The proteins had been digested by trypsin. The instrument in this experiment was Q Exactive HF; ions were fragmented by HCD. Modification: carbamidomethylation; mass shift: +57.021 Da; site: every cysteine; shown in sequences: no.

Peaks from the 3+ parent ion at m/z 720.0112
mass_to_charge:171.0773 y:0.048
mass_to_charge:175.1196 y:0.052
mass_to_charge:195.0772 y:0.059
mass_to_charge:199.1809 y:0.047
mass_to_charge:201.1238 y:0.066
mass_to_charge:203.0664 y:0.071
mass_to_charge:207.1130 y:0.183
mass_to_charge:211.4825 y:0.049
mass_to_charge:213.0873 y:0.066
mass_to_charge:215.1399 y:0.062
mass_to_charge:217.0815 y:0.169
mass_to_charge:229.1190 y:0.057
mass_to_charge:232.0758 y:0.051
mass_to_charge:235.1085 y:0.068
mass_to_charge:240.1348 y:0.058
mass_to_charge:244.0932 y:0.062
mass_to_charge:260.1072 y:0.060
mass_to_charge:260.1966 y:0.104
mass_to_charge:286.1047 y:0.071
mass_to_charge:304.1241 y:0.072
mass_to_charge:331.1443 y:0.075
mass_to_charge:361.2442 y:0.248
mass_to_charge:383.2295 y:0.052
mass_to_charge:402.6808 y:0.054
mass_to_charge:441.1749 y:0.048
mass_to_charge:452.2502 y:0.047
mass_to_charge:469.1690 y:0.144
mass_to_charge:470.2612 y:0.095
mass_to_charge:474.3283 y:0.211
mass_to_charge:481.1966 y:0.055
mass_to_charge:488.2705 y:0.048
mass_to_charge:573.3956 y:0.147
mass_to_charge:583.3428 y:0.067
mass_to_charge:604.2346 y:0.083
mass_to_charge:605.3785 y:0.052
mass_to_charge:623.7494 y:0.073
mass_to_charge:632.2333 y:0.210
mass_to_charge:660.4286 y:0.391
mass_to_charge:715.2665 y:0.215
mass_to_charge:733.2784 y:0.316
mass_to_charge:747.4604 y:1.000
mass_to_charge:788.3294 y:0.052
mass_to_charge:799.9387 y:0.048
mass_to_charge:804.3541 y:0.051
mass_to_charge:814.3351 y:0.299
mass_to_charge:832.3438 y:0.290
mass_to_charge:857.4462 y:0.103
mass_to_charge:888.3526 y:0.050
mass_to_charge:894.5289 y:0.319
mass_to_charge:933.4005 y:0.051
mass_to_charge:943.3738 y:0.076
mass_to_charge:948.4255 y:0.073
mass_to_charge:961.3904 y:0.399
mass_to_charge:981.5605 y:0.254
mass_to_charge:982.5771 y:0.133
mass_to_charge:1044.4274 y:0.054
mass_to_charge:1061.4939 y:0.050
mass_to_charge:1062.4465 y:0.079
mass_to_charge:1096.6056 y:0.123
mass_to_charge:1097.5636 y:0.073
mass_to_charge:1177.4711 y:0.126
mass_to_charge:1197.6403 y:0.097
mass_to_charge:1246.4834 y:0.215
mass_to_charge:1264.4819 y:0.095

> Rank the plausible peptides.
1. TDDHYTVETDSFSSVLTIK - confident

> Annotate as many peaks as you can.
747.4604: y7 | 961.3904: b8 | 660.4286: y6 | 894.5289: y8 | 733.2784: b6 | 814.3351: b7-H2O | 832.3438: b7 | 981.5605: y9 | 361.2442: y3 | 715.2665: b6-H2O | 1246.4834: b11-H2O | 474.3283: y4 | 632.2333: b5 | 207.1130: internal SF-CO | 217.0815: b2 | 573.3956: y5 | 469.1690: b4 | 1177.4711: b10 | 260.1966: y2 | 1197.6403: y11 | 604.2346: a5 | 1062.4465: b9 | 943.3738: b8-H2O | 623.7494: b11-H2O++ | 203.0664: internal DS | 235.1085: internal SF | 201.1238: internal TV | 215.1399: internal LT | 229.1190: internal VE | 481.1966: b8++ | 1044.4274: b9-H2O | 933.4005: a8 | 804.3541: a7 | 441.1749: a4

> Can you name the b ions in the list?
b2, b4, b5, b6, b7, b8, b9 and b10.

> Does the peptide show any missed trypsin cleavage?
The peptide contains none.

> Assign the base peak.
The m/z 747.4604 peak is y7, meaning the last 7 residues (SSVLTIK), charge 1+.